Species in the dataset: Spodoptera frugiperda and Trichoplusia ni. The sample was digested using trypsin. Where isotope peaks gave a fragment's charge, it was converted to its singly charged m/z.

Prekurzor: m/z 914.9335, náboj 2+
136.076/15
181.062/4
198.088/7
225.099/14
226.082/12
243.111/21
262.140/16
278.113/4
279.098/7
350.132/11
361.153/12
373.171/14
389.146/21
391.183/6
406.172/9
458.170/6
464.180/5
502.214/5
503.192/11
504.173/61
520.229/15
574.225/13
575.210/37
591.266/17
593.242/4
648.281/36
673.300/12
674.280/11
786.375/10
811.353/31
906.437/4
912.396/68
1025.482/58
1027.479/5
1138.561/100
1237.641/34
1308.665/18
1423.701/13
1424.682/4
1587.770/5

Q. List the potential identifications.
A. QNYDAVLLTYGAEEDK
Confidence: very high, 99%

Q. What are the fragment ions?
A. Imm-Y (136.08), b2-H2O (225.10), b2-NH3 (226.08), b2 (243.11), y2 (262.14), int(NY) (278.11), int(YD) (279.10), y3-H2O (373.17), b3-NH3 (389.15), y3 (391.18), b3 (406.17), int(NYDA) (464.18), y4-H2O (502.21), b4-H2O (503.19), b4-NH3 (504.17), y4 (520.23), b5-H2O (574.23), b5-NH3 (575.21), y5 (591.27), y6 (648.28), b6-H2O (673.30), b6-NH3 (674.28), b7-H2O (786.38), y7 (811.35), prec-NH3^2 (906.44), y8 (912.40), y9 (1025.48), y10 (1138.56), y11 (1237.64), y12 (1308.67), y13 (1423.70)

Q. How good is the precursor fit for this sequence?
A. Using the theoretical m/z of 914.9336, one obtains an error of -0.1 ppm.

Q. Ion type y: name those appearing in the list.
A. y2, y3, y4, y5, y6, y7, y8, y9, y10, y11, y12 and y13.

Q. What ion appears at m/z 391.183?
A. Peak m/z 391.183 -> y3: the last 3 residues (EDK), charge 1+.

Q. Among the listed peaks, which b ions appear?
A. b2 and b3.